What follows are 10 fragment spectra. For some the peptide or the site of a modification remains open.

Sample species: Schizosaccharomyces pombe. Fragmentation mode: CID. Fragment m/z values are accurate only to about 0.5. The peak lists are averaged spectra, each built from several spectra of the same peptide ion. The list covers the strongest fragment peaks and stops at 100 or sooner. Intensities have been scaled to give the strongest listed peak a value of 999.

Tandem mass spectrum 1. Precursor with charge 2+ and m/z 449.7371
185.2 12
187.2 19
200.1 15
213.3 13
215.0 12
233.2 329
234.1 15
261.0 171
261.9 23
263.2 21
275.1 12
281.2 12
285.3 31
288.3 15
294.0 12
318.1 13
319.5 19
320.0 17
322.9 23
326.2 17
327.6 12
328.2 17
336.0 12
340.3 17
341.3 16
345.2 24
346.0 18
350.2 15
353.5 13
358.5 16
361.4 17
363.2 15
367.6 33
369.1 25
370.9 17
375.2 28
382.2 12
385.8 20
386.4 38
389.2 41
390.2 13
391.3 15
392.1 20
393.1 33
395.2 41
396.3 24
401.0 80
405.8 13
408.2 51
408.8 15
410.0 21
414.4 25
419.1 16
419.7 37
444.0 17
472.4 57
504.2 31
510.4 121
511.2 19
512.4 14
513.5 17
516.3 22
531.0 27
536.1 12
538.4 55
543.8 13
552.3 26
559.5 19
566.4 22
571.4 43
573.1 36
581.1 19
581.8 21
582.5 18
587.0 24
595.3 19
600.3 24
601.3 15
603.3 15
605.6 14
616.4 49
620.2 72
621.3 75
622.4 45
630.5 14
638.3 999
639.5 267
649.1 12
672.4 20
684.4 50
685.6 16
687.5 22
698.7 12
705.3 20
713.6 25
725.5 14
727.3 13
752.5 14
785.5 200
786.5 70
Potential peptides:
1. IFQDTFK, 99%
Theoretical neutral mass: 897.4596 Da; Share of listed intensity explained: 50%; Bonds covered: 4 of 6; Protein: Protein get1 (get1, Q9HGM2); Order not shown by the fragments: T5-K7
Interpreted peaks: 233.2 a2; 261.0 b2; 389.2 b3; 390.2 b3+i; 395.2 y3; 504.2 b4; 510.4 y4; 511.2 y4+i; 620.2 y5-H2O; 621.3 y5-NH3; 638.3 y5; 785.5 y6; 786.5 y6+i

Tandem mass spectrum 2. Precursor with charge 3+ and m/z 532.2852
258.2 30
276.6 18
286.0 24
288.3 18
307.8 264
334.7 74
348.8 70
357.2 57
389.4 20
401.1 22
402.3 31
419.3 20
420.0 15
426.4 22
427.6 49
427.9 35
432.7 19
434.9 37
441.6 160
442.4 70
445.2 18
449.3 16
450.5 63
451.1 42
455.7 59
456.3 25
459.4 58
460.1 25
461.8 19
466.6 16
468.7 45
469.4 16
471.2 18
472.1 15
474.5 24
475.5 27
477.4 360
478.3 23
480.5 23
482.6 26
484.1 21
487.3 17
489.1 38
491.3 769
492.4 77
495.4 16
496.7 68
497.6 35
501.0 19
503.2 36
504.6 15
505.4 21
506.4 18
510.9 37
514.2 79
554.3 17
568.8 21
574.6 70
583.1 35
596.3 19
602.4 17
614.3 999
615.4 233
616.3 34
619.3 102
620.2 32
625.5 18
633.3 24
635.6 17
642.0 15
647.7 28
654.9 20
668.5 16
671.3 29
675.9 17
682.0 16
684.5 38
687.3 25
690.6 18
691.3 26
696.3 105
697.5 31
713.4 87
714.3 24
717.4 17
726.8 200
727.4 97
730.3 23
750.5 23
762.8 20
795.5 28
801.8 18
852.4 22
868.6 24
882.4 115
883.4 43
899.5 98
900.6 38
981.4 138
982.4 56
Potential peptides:
1. AAGM[Oxidation]HVIWVPDAAIK, 99%
Theoretical neutral mass: 1593.8337 Da; Share of listed intensity explained: 54%; Bonds covered: 6 of 14; Protein: Uncharacterized protein C4C5.01 (SPAC4C5.01, O14165); Order not shown by the fragments: G3-H5, V6-I7, P10-D11, A12-K15
Interpreted peaks: 307.8 y6^2; 357.2 y7^2; 402.3 y4; 441.6 b8^2; 484.1 b5; 491.3 b9^2; 614.3 y6; 615.4 y6+i; 696.3 b7; 713.4 y7; 714.3 y7+i; 726.8 y13^2; 882.4 b8; 883.4 b8+i; 899.5 y8; 900.6 y8+i; 981.4 b9; 982.4 b9+i

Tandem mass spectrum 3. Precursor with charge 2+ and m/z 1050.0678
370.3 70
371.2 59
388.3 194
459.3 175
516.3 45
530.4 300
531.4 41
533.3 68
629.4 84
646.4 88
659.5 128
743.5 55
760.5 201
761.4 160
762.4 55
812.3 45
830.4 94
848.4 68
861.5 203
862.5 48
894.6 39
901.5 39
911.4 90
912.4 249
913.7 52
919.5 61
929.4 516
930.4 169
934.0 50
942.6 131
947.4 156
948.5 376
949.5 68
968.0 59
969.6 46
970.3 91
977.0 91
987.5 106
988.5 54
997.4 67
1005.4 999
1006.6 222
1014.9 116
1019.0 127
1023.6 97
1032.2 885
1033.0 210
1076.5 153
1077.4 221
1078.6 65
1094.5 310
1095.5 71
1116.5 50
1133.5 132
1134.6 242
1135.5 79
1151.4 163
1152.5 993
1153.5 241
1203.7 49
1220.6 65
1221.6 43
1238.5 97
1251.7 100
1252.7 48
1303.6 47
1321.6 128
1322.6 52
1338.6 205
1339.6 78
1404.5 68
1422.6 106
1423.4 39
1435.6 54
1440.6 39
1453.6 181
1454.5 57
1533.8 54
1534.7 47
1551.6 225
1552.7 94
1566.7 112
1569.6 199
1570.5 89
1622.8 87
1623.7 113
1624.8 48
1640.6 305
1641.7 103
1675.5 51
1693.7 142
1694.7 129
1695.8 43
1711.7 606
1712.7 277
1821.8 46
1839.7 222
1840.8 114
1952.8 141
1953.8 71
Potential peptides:
1. DSNAAAYQALFFKLKLNGK, 90%
Theoretical neutral mass: 2098.1211 Da; Share of listed intensity explained: 45%; Bonds covered: 7 of 18; Protein: Transcription factor tau subunit sfc1 (sfc1, O14229); Order not shown by the fragments: D1-A4, Y7-L10, F12-N17
Interpreted peaks: 388.3 b4; 459.3 b5; 530.4 b6; 531.4 b6+i; 929.4 y8-H2O; 930.4 y8-H2O+i; 947.4 y8; 948.5 b17^2; 977.0 b18^2; 987.5 b10-H2O; 1005.4 b10; 1006.6 b10+i; 1094.5 y9; 1095.5 y9+i; 1134.6 b11-H2O; 1152.5 b11; 1153.5 b11+i; 1640.6 y14; 1641.7 y14+i; 1711.7 y15; 1712.7 y15+i; 1952.8 b18; 1953.8 b18+i

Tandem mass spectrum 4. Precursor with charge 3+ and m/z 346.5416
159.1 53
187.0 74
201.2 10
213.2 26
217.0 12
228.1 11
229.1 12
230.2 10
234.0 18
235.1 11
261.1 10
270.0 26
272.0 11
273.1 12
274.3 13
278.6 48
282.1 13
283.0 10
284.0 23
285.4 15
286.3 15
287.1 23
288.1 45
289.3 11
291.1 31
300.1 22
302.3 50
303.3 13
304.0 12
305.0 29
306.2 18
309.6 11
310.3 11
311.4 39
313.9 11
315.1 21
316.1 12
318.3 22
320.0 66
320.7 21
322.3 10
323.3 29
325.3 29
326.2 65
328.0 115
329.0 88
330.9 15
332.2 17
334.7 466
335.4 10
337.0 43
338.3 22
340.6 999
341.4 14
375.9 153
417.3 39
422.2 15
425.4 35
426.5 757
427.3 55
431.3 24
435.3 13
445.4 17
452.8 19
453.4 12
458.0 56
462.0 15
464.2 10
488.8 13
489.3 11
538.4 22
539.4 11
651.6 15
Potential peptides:
1. DATVILHLR, 95%
Theoretical neutral mass: 1036.6029 Da; Share of listed intensity explained: 52%; Bonds covered: 3 of 8; Protein: Putative alpha,alpha-trehalose-phosphate synthase [UDP-forming] 106 kDa subunit (SPAC2E11.16c, O14081); Order not shown by the fragments: D1-A2, T3-V4, L6-R9
Interpreted peaks: 159.1 a2; 187.0 b2; 326.2 y5^2; 340.6 precursor-H2O^3; 375.9 y6^2 or b7^2; 426.5 y7^2; 538.4 y4; 539.4 y4+i

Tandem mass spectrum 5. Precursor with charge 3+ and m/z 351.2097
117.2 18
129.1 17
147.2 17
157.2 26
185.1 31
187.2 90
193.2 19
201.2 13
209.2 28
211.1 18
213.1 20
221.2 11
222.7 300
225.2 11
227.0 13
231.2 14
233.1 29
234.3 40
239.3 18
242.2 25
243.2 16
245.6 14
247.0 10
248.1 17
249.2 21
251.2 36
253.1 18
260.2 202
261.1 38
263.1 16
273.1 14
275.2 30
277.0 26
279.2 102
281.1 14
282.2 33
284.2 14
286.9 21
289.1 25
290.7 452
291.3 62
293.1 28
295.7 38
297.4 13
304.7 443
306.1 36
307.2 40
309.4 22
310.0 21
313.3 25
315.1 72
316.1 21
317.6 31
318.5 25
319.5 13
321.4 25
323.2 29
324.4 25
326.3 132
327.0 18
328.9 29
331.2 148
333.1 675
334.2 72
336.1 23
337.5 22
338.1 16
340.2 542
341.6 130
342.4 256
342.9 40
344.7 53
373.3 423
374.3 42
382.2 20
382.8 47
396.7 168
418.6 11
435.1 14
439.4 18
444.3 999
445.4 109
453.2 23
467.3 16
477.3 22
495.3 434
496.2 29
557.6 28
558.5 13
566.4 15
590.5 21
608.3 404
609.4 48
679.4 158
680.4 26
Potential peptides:
1. DHELLAIIK, 99%
Theoretical neutral mass: 1050.6073 Da; Share of listed intensity explained: 58%; Bonds covered: 4 of 8; Protein: 10 kDa heat shock protein, mitochondrial (hsp10, O59804); Order not shown by the fragments: D1-L4, I8-K9
Interpreted peaks: 187.2 y3^2; 222.7 y4^2; 242.2 y2-H2O; 260.2 y2; 279.2 y5^2; 304.7 b5^2; 331.2 b6-H2O^2; 340.2 b6^2; 373.3 y3; 374.3 y3+i; 396.7 b7^2; 444.3 y4; 445.4 y4+i; 495.3 b4; 496.2 b4+i; 608.3 b5; 609.4 b5+i; 679.4 b6; 680.4 b6+i

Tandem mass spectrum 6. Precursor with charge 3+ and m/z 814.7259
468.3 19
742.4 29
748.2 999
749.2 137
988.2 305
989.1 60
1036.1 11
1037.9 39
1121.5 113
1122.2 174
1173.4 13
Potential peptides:
1. AEPAVPTEASSTKPSEAAEESTPR, 60%
2. something unlisted, 40%
Interpreted peaks: 748.2 y22^3; 988.2 y19^2; 1037.9 y20^2; 1121.5 y22^2; 1173.4 y11

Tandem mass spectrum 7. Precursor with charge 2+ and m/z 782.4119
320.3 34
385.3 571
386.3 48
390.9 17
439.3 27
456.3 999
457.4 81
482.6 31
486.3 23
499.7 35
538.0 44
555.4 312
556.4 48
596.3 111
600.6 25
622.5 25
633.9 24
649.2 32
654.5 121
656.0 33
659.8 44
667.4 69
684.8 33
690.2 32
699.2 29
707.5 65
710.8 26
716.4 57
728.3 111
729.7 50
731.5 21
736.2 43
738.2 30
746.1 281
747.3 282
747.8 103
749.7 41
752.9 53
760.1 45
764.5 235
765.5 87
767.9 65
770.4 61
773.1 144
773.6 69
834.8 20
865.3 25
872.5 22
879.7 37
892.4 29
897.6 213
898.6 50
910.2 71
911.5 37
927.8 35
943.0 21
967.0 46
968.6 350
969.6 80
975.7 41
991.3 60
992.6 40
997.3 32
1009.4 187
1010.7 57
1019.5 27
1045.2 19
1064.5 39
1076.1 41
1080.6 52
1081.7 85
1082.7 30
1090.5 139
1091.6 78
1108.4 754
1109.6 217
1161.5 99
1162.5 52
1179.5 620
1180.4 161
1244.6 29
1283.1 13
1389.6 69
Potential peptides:
1. FGDYLADQVVAPIR, 99%
Theoretical neutral mass: 1562.8093 Da; Share of listed intensity explained: 66%; Bonds covered: 8 of 13; Protein: TATA-binding protein-associated factor mot1 (mot1, O43065); Order not shown by the fragments: F1-D3, D7-Q8, P12-R14
Interpreted peaks: 320.3 b3; 385.3 y3; 386.3 y3+i; 439.3 y4-NH3; 456.3 y4; 457.4 y4+i; 555.4 y5; 556.4 y5+i; 596.3 b5; 654.5 y6; 667.4 b6; 764.5 y7-H2O or b7-H2O; 892.4 b8-H2O; 897.6 y8; 898.6 y8+i; 968.6 y9; 969.6 y9+i; 1009.4 b9; 1080.6 a10; 1081.7 y10; 1082.7 y10+i; 1090.5 b10-H2O; 1108.4 b10; 1109.6 b10+i; 1161.5 b11-H2O; 1179.5 b11; 1180.4 b11+i

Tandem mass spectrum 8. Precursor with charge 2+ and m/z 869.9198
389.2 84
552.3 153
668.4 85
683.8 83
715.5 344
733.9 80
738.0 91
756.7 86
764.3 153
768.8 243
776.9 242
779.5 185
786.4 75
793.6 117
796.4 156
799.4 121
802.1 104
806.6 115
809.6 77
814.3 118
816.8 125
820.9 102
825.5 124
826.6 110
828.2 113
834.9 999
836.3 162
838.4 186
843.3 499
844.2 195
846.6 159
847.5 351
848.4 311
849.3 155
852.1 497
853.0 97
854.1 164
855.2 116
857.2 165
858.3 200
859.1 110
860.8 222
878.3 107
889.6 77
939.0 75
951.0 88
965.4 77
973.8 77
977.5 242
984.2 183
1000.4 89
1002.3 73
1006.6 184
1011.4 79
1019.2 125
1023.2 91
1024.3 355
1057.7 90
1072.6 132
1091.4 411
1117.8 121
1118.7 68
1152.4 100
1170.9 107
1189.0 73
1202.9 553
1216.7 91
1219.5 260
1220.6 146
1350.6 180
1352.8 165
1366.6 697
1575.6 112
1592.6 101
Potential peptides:
1. DASVFQNVYYYELK, 99%
Theoretical neutral mass: 1737.8250 Da; Share of listed intensity explained: 34%; Bonds covered: 10 of 13; Protein: ATP-dependent RNA helicase suv3, mitochondrial (suv3, O94445); Order not shown by the fragments: D1-A2, S3-V4, E12-L13
Interpreted peaks: 389.2 y3; 552.3 y4; 683.8 y10^2; 715.5 y5; 776.9 y12^2; 843.3 b8-H2O; 844.2 b8-H2O+i; 860.8 precursor-H2O^2; 878.3 y6; 977.5 y7; 1024.3 b9; 1091.4 y8; 1219.5 y9; 1220.6 y9+i; 1350.6 b11; 1366.6 y10; 1575.6 b13-NH3; 1592.6 b13

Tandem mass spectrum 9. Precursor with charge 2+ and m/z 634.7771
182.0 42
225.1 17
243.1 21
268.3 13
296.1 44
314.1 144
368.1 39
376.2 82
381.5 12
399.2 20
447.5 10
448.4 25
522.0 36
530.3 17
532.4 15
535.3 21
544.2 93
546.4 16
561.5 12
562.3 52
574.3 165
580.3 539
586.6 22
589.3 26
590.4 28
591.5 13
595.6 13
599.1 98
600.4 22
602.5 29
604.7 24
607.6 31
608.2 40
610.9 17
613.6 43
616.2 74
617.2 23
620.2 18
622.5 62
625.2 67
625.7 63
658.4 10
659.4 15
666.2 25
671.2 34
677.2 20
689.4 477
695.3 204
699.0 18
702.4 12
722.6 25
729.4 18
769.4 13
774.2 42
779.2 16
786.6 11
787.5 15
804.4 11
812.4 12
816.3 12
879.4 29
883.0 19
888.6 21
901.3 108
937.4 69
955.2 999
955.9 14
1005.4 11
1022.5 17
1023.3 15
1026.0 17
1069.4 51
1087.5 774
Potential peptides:
1. ELAPYDPDWY, 99%
Theoretical neutral mass: 1267.5397 Da; Share of listed intensity explained: 72%; Bonds covered: 6 of 9; Order not shown by the fragments: E1-L2, P4-Y5, P7-D8
Interpreted peaks: 182.0 y1; 243.1 b2; 296.1 b3-H2O; 314.1 b3; 368.1 y2; 562.3 y4-H2O; 574.3 b5; 580.3 y4; 671.2 b6-H2O; 677.2 y5-H2O; 689.4 b6; 695.3 y5; 901.3 b8; 937.4 y7-H2O; 955.2 y7; 1069.4 b9-H2O; 1087.5 b9

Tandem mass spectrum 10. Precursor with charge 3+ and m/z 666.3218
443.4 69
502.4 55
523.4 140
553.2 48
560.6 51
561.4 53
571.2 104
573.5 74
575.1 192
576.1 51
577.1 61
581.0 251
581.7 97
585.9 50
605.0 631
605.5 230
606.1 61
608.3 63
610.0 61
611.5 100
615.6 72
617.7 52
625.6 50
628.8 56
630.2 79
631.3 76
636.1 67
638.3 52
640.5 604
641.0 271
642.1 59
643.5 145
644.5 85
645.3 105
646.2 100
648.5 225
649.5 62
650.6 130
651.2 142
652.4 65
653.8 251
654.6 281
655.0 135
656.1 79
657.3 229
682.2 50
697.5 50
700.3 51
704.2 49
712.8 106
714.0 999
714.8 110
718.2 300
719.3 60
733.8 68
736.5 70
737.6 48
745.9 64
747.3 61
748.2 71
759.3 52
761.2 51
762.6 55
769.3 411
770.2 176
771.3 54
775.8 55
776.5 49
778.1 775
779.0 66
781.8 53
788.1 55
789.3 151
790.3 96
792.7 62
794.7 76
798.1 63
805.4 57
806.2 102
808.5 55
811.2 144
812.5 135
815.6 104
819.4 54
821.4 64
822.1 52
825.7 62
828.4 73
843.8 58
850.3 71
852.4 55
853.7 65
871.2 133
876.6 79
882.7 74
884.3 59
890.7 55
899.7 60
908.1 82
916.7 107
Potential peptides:
1. C[Pyro-carbamidomethyl]IGEQFAYM[Oxidation]HLSTIISK, 99%
Theoretical neutral mass: 1995.9434 Da; Share of listed intensity explained: 39%; Bonds covered: 9 of 16; Protein: Lanosterol 14-alpha demethylase erg11 (erg11, Q09736); Order not shown by the fragments: C1-I2, G3-E4, M9-L11, I14-K17
Interpreted peaks: 523.4 y9^2; 561.4 y5; 571.2 b5; 605.0 y10^2; 640.5 y11^2; 648.5 y6; 649.5 y6+i; 714.0 y12^2; 718.2 b6; 719.3 b6+i; 769.3 b13^2; 778.1 y13^2; 789.3 b7; 790.3 b7+i; 871.2 y15^2